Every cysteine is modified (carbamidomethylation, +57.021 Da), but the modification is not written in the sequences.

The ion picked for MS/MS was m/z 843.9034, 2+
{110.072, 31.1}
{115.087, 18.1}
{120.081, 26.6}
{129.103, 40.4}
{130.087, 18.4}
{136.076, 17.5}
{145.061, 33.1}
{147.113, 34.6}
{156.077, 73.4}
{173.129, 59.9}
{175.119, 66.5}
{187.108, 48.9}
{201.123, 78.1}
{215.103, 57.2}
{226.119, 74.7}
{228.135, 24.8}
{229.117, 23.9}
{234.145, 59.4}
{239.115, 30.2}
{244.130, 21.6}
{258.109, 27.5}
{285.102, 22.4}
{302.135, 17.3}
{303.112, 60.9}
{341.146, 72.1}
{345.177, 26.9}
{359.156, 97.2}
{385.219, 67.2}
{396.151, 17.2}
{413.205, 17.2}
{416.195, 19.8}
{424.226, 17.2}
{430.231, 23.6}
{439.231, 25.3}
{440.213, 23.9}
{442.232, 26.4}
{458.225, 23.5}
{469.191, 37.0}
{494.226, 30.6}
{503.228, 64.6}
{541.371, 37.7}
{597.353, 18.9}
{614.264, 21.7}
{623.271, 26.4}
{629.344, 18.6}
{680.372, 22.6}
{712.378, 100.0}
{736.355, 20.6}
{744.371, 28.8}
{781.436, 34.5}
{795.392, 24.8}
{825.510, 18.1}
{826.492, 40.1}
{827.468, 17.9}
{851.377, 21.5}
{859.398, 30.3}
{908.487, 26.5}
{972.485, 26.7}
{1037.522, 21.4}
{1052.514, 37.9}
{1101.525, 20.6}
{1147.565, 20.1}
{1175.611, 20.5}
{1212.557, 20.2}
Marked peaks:
* 156.077 = y1
* 303.112 = y2
* 416.195 = y3
* 503.228 = y4
* 744.371 = y6
* 859.398 = y7
* 972.485 = y8
* 1101.525 = y9
* 145.061 = b2
* 244.130 = b3
* 359.156 = b4
* 458.225 = b5
* 239.115 = y2-CH4SO
* 285.102 = y2-H2O
* 439.231 = y4-CH4SO
* 614.264 = y5-NH3
* 680.372 = y6-CH4SO
* 908.487 = y8-CH4SO
* 1037.522 = y9-CH4SO
* 1212.557 = y10-NH3
* 226.119 = b3-H2O
* 341.146 = b4-H2O
* 440.213 = b5-H2O
* 430.231 = a5
* 302.135 = internal SVD
* 442.232 = internal VDVQ
* 110.072 = immonium H
Top candidate: GSVDVQELDLQSLM(+15.99)H
Estimated confidence: almost certain, 99%
Mods: oxidation on M14
Formula: C70H115N19O27S
Precursor error: -0.5 ppm
Intensity explained: 43%
Peptide ends: one end was not made by the enzyme

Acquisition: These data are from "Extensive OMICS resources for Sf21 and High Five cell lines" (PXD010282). Species listed for the study: Spodoptera frugiperda and Trichoplusia ni. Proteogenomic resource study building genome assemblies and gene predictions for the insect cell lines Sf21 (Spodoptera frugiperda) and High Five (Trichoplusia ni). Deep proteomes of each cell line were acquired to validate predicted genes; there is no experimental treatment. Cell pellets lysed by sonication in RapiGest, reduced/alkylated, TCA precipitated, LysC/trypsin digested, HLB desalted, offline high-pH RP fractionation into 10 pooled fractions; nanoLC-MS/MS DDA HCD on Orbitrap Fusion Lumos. Experimental condition: strain: Sf21; material: cells; extract: tryptic peptides, high pH reversed-phase prefractionated; method: MaxQuant Andromeda peak list, HCD FTMS. Protease: trypsin. Where isotope peaks gave a fragment's charge, it was converted to its singly charged m/z.